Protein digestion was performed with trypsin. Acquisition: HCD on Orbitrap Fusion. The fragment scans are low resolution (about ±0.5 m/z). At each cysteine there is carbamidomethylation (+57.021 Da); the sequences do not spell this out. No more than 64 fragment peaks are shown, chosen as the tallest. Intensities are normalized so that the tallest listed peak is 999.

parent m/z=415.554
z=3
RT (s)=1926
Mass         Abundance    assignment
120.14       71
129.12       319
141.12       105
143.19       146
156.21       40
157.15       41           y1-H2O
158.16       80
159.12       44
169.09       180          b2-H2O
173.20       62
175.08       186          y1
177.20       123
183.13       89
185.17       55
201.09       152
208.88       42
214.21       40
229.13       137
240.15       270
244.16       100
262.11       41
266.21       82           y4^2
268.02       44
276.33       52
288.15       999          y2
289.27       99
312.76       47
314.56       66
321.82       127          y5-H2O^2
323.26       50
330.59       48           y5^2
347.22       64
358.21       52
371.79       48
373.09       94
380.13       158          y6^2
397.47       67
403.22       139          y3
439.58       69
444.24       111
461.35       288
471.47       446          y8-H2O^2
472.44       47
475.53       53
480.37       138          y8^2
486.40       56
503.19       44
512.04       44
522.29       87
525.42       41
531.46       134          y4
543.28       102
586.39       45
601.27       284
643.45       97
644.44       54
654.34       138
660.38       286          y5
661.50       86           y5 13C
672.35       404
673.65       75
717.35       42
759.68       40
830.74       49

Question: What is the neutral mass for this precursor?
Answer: 1243.640 Da, from (m/z − 1.00728) × 3.

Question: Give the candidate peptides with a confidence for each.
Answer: EGVEAVEKDIR
Match confidence: almost certain

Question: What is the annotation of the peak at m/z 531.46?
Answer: m/z 531.46 is assigned as y4, that is, the last 4 residues (KDIR), charge 1+.

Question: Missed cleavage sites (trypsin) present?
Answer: The chain stayed uncut after K8, which makes 1.